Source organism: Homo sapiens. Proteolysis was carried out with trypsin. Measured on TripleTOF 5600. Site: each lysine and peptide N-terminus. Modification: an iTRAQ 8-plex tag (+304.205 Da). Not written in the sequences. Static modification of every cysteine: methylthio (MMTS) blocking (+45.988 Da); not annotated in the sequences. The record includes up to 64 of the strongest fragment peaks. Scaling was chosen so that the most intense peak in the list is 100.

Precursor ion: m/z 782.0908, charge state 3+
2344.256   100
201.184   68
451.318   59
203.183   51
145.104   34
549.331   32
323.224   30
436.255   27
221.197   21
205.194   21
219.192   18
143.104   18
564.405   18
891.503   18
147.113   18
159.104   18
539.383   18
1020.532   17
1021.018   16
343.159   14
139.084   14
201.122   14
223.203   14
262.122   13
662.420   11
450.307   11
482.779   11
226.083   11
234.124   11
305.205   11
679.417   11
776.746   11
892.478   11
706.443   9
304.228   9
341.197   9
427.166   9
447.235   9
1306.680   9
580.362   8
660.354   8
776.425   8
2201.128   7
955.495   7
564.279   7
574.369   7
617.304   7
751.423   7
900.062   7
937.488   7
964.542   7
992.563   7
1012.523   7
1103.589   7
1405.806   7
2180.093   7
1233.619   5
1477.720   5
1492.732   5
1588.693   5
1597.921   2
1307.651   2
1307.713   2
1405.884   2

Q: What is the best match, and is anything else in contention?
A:
#1 MLLNDFLNDQNRDK, 99%

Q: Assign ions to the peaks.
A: precursor (2344.256), y1 (451.318), b2 (549.331), b1 (436.255), b5 (891.503), b6-H2O (1020.532), internal-LND (343.159), b3 (662.420), y5^2+ (482.779), y8 (1306.680), precursor-NH3^3+ (776.425), y5 (964.542)

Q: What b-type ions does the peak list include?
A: b1, b2, b3 and b5.

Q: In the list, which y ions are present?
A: y1, y5 and y8.

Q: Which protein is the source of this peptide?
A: Hydroxymethylglutaryl-CoA synthase, cytoplasmic (HMGCS1, Q01581), residues 278 to 291.

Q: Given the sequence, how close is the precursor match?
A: Theoretical m/z 782.0895; mass error +1.7 ppm.